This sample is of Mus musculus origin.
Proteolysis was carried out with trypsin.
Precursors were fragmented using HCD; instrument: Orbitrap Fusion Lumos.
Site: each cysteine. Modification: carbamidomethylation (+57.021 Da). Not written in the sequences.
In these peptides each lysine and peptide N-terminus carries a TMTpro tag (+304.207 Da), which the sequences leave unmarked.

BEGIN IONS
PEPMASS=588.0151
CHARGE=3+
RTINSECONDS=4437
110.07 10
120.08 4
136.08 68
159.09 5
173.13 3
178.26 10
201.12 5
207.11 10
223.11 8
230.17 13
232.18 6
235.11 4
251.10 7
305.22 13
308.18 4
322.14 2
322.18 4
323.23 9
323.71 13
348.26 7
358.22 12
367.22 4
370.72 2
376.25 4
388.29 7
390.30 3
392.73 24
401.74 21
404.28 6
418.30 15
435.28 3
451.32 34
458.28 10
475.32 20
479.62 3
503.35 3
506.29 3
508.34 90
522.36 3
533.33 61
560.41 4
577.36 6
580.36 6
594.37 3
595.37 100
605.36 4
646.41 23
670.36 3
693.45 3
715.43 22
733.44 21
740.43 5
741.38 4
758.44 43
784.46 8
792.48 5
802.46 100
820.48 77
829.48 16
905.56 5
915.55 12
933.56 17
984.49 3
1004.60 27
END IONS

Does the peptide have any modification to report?
Modifications to report: none.

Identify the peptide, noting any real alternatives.
LDLSSLAYSGK
Reliability: firm
Other possibilities: none found

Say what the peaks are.
802.46 → b5-H2O
595.37 → y3
508.34 → y2
820.48 → b5
136.08 → immonium Y
533.33 → b2
758.44 → y4
451.32 → y1
1004.60 → b7
646.41 → b3
715.43 → b4-H2O
733.44 → b4
933.56 → b6
829.48 → y5
418.30 → b1
305.22 → whole tag
915.55 → b6-H2O
207.11 → internal AY-CO
223.11 → internal YS-CO
251.10 → internal YS
577.36 → y3-H2O
905.56 → a6
792.48 → a5
740.43 → y4-H2O
201.12 → internal LS
235.11 → internal AY
173.13 → internal LS-CO
390.30 → a1
506.29 → y7-H2O++
322.14 → internal AYS
370.72 → y4-H2O++

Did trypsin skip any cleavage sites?
None.

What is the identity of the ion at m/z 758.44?
m/z 758.44 is due to y4, that is, the last 4 residues (YSGK), charge 1+.

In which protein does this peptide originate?
Frataxin, mitochondrial (Fxn, O35943), residues 195 to 205.

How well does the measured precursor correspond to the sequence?
The theoretical value, m/z 588.0129, yields a relative error of +3.7 ppm.